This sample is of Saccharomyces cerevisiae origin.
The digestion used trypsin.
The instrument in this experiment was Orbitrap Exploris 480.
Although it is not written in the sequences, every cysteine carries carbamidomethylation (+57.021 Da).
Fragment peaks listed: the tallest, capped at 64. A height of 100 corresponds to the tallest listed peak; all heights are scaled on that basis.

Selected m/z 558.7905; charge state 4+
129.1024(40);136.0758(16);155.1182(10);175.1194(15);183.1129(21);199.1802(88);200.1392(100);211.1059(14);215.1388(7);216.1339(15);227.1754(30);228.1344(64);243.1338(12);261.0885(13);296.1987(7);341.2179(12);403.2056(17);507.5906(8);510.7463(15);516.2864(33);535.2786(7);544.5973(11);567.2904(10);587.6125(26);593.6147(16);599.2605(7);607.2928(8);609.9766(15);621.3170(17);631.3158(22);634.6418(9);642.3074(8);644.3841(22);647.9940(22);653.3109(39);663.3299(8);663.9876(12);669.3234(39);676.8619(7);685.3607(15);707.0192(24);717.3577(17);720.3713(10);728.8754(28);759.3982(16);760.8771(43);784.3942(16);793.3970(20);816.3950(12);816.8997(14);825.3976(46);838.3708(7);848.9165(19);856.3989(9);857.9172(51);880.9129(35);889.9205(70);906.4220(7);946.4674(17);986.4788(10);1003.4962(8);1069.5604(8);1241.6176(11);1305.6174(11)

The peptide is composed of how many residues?
The peptide has 19 residues.

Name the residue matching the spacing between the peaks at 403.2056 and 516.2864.
gap=113.0808; residue=leucine or isoleucine (L/I); residue mass=113.0841

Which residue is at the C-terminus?
R, that is, arginine.

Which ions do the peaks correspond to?
175.1194 is y1, 199.1802 is a2, 200.1392 is LN-CO internal, 215.1388 is IE-CO internal, 216.1339 is SK internal, 227.1754 is b2, 228.1344 is LN internal, 243.1338 is IE internal, 341.2179 is b3, 403.2056 is y3, 507.5906 is y13^3+, 510.7463 is y8^2+, 516.2864 is y4, 567.2904 is y9^2+, 593.6147 is y15^3+, 621.3170 is y11-CH4SO^2+, 631.3158 is y16^3+, 644.3841 is y5, 653.3109 is y11^2+, 669.3234 is y17^3+, 685.3607 is y12-CH4SO^2+, 707.0192 is y18^3+, 717.3577 is y12^2+, 728.8754 is y13-CH4SO^2+, 759.3982 is y6, 760.8771 is y13^2+, 793.3970 is y14-CH4SO^2+, 816.3950 is y14-H2O^2+, 816.8997 is y14-H2O^2+ iso1, 825.3976 is y14^2+, 857.9172 is y15-CH4SO^2+, 880.9129 is y15-H2O^2+, 889.9205 is y15^2+, 946.4674 is y16^2+, 1003.4962 is y17^2+, 1241.6176 is y11-CH4SO, 1305.6174 is y11

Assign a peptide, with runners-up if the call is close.
- ILNIEESKGDLNM(+15.99)DKINNR (0.90)